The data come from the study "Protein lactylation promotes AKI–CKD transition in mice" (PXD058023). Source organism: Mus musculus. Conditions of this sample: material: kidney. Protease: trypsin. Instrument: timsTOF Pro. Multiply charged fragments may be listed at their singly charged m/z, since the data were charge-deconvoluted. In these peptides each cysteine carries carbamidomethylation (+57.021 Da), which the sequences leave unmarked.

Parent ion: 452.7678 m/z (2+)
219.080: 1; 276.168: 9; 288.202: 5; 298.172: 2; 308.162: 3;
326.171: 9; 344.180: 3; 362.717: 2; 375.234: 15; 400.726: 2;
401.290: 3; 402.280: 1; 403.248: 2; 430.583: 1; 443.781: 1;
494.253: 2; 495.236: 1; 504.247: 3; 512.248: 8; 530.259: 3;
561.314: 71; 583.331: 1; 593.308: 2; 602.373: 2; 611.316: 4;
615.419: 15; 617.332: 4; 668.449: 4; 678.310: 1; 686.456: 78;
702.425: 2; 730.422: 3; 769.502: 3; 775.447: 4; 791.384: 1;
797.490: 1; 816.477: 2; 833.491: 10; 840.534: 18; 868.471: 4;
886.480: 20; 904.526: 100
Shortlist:
  AM(+15.99)AK(+86.04)LLR | 90%
Modified residues: oxidation on M2 and hydroxyisobutyrylation on K4 | Molecular formula: C39H73N11O11S | Calculated mass: 903.5212 Da | Source protein: Hypoxia up-regulated protein 1 (Hyou1, Q9JKR6) | Protein positions: 305-311 | Order not shown by the fragments: none
Fragment ions:
y2: 288.202
y3: 401.290
y4: 615.419
y5: 686.456
y6: 833.491
b2: 219.080
b4: 504.247
b5: 617.332
b6: 730.422
a6: 702.425
parent: 904.526